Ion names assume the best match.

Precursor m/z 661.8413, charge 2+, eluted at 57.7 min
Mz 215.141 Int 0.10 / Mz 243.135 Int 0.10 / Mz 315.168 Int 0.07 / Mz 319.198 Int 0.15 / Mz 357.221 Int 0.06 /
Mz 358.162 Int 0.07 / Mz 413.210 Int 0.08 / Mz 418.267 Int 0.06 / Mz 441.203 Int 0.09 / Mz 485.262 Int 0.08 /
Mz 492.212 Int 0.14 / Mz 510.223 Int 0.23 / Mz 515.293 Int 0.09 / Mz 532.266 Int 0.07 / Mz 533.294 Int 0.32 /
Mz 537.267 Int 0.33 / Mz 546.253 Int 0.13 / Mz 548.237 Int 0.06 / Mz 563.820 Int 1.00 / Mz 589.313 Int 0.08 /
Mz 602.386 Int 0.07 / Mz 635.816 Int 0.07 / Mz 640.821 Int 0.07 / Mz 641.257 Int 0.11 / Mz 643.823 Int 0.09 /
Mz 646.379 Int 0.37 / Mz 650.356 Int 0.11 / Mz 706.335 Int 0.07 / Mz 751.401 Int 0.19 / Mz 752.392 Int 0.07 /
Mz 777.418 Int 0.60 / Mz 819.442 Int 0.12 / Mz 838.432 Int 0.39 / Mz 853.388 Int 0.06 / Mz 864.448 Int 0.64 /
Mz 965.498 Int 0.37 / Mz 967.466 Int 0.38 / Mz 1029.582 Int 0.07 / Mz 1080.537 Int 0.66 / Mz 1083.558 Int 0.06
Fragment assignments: 537.267: y5, 650.356: y6, 751.401: y7, 838.432: y8, 967.466: y9, 243.135: b2, 485.262: b4, 315.168: y3-18, 532.266: y10-17^2, 215.141: a2
Leading candidate: LELESTIGFEGK - 0.90
Calculated mass: 1321.6765 Da
Precursor mass error: -6.4 ppm
Backbone bonds with an ion: 6 of 11
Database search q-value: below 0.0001

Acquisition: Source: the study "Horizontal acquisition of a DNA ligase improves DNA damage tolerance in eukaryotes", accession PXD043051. Sample origin: Adineta vaga. Cleaved with trypsin. The measurements were made on timsTOF Pro.